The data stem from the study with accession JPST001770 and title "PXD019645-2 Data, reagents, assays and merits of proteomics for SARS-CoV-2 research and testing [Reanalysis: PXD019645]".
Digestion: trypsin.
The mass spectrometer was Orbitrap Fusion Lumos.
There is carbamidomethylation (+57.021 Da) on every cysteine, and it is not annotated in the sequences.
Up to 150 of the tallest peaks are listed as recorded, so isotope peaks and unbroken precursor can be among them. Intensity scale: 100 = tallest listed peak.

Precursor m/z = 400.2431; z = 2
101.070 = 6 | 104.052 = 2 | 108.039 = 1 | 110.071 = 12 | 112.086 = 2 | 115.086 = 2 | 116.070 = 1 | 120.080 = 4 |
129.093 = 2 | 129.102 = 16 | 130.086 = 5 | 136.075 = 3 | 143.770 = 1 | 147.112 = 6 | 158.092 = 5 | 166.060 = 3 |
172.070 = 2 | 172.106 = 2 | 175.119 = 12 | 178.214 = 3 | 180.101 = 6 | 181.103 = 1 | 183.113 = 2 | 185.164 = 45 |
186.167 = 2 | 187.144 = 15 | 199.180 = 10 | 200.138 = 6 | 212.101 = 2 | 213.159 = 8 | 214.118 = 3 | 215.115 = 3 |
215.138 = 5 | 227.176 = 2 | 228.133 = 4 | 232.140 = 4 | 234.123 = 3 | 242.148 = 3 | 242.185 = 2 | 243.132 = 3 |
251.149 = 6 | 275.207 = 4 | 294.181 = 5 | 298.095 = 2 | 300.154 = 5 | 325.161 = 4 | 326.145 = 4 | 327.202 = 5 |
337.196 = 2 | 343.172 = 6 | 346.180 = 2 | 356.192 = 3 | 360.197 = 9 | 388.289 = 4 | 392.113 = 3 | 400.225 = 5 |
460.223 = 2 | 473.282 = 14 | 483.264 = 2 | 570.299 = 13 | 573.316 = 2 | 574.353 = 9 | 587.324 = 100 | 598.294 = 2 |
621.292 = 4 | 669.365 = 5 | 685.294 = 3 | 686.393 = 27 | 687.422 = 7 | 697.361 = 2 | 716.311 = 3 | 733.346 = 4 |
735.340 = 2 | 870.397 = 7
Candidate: IVNLQGR (prob. 99%)
Modified residues: none | Chemical formula: C34H62N12O10 | Theoretical neutral mass: 798.4712 Da | Backbone bonds with an ion: 6 of 6 | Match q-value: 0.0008 | Measured neutral mass: 798.472 Da | Stretches of unproven order: none
Assigned peaks:
587.324	y5
185.164	a2
686.393	y6
473.282	y4
570.299	y5-NH3
175.119	y1
360.197	y3
213.159	b2
343.172	y3-NH3
101.070	immonium Q
200.138	int NL-CO
158.092	y1-NH3
327.202	b3
669.365	y6-NH3
232.140	y2
228.133	int NL
242.148	int LQ
356.192	int NLQ
214.118	int VN
215.115	y2-NH3
186.167	a2 M+1
112.086	immonium R-NH3